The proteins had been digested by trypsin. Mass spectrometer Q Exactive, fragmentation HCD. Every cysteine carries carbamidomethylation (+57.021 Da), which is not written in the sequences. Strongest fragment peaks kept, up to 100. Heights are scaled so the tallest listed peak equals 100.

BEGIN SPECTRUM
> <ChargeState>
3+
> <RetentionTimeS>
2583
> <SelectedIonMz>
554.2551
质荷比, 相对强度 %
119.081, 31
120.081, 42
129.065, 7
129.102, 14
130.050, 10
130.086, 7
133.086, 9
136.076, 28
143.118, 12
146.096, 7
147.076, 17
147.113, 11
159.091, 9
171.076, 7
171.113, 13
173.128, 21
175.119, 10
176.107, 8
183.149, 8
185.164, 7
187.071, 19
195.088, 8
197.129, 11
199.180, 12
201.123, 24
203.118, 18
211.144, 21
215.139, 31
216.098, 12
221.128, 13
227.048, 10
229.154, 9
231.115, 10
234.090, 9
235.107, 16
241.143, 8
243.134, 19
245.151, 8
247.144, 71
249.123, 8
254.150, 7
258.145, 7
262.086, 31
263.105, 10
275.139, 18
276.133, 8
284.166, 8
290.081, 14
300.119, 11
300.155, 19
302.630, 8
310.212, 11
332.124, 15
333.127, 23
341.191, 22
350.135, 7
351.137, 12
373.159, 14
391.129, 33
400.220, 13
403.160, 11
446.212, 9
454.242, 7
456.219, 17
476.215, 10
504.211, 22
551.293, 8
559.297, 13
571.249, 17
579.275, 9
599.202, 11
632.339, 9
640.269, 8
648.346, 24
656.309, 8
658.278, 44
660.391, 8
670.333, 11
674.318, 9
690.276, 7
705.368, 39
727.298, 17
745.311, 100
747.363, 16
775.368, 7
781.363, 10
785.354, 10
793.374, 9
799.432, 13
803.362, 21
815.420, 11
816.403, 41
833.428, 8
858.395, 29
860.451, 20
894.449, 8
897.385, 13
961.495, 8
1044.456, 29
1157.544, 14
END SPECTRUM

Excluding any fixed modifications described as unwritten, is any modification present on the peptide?
No reportable modification.

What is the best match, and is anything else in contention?
TCEILGELSSDDGHK, 0.99

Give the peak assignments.
  129.102 y1-H2O+
  130.086 y1-NH3+
  147.113 y1+
  234.090 a2+
  262.086 b2+
  300.155 int LGE
  341.191 y3+
  373.159 y7++
  391.129 b3+
  456.219 y4+
  476.215 a4+
  504.211 b4+
  571.249 y5+
  579.275 y11++
  640.269 y6-H2O+
  656.309 b6-H2O+
  658.278 y6+
  674.318 b6+
  727.298 y7-H2O+
  745.311 y7+
  775.368 a7+
  785.354 b7-H2O+
  803.362 b7+
  858.395 y8+
  1044.456 y10+
  1157.544 y11+